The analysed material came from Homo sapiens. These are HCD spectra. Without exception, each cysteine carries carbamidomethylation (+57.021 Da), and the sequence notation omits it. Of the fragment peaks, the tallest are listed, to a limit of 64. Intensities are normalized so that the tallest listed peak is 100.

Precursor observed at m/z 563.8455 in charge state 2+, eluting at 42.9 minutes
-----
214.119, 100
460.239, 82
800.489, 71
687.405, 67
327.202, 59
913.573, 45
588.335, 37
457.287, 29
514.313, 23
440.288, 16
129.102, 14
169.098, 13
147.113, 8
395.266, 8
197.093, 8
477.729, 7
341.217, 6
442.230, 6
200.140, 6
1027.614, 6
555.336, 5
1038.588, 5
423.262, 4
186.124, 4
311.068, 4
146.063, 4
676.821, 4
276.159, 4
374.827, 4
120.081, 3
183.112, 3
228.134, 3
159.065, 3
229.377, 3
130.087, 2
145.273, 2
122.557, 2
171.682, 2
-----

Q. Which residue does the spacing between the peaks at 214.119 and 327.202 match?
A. Observed difference: 113.083. Matching residue: leucine or isoleucine (L/I). Residue mass: 113.084.

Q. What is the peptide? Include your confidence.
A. VNLLVKPSEK, probability 0.99

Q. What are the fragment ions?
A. 129.10 -> y1-H2O, 130.09 -> y1-NH3, 147.11 -> y1, 186.12 -> a2, 197.09 -> b2-NH3, 200.14 -> int. NL-CO, 214.12 -> b2, 228.13 -> int. NL, 276.16 -> y2, 327.20 -> b3, 341.22 -> int. NLL, 423.26 -> b4-NH3, 440.29 -> b4, 442.23 -> y4-H2O, 457.29 -> y8²⁺, 460.24 -> y4, 514.31 -> y9²⁺, 555.34 -> prec-NH3²⁺, 588.34 -> y5, 687.41 -> y6, 800.49 -> y7, 913.57 -> y8, 1027.61 -> y9

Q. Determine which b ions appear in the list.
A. b2, b3 and b4.

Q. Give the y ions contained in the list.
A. y1, y2, y4, y5, y6, y7, y8 and y9.

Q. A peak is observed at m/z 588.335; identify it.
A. That peak, m/z 588.335, is y5: the last 5 residues (KPSEK), charge 1+.

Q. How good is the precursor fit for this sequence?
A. The deviation from the calculated m/z of 563.8452 is +0.6 ppm.